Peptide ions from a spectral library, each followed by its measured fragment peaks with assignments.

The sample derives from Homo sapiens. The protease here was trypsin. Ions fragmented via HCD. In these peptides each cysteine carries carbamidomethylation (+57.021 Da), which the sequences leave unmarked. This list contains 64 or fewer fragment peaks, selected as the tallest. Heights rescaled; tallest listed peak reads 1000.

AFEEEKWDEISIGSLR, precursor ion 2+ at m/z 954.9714
102.055 (90) (E immonium)
110.072 (146)
120.081 (367) (F immonium)
129.103 (434)
130.065 (56)
136.076 (246)
147.113 (98)
159.092 (151) (W immonium)
171.113 (54) (internal-IG)
175.087 (151)
175.119 (340) (y1)
191.118 (265) (a2)
201.124 (117) (internal-IS)
219.113 (323) (b2)
226.119 (67)
229.118 (90)
233.129 (63)
240.135 (204) (internal-EK-H2O)
241.082 (107) (internal-EE-H2O)
258.145 (93) (internal-EK)
259.093 (254) (internal-EE)
265.118 (101)
272.172 (80)
277.119 (76) (internal-FE)
288.204 (82) (y2)
306.160 (103)
334.157 (82)
348.156 (231) (b3)
369.177 (69)
375.235 (60) (y3)
388.135 (123) (internal-EEE)
406.161 (57) (internal-FEE)
430.232 (78)
432.257 (241) (y4)
463.198 (67)
477.198 (207) (b4)
545.342 (106) (y5)
578.245 (56) (a5)
606.241 (190) (b5)
632.373 (430) (y6)
652.355 (175) (y11^2)
716.874 (80) (y12^2)
745.458 (206) (y7)
772.392 (54) (y13-H2O^2)
781.399 (89) (y13^2)
801.375 (104)
845.916 (132) (y14^2)
874.500 (328) (y8)
902.403 (57) (b7-H2O)
919.453 (63) (y15^2)
920.415 (132) (b7)
928.765 (55)
945.966 (159) (parent-H2O^2)
964.437 (123)
989.528 (614) (y9)
1032.498 (58)
1035.440 (100) (b8)
1077.523 (149)
1175.607 (1000) (y10)
1263.623 (211)
1303.701 (291) (y11)
1306.075 (66)
1376.711 (62)
1432.748 (123) (y12)
Assignment confidence: very high